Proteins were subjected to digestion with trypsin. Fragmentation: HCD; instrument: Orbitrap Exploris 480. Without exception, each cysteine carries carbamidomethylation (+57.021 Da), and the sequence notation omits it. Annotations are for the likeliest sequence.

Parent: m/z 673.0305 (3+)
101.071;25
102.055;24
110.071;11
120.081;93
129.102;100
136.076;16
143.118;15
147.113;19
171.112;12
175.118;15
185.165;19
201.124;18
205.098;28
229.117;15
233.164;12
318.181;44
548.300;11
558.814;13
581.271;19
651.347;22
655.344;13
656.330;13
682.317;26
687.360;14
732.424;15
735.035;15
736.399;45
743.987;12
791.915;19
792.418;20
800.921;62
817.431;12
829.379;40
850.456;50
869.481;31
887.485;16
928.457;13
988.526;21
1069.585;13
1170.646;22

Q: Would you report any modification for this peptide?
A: No modifications to list.

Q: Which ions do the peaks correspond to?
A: 147.113 y1; 548.300 y5; 732.424 y7; 869.481 y8; 1170.646 y11; 651.347 y12 2+; 736.399 y14 2+; 800.921 y15 2+; 850.456 y16 2+; 205.098 b2; 318.181 b3; 129.102 y1-H2O; 791.915 y15-H2O 2+; 143.118 GI-CO internal; 171.112 GI internal; 201.124 TV internal; 229.117 VE internal; 101.071 Q immonium; 102.055 E immonium; 110.071 H immonium; 120.081 F immonium; 792.418 y15-H2O 2+ isotope

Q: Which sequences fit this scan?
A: FGIVEGLMTTVHAITATQK, secure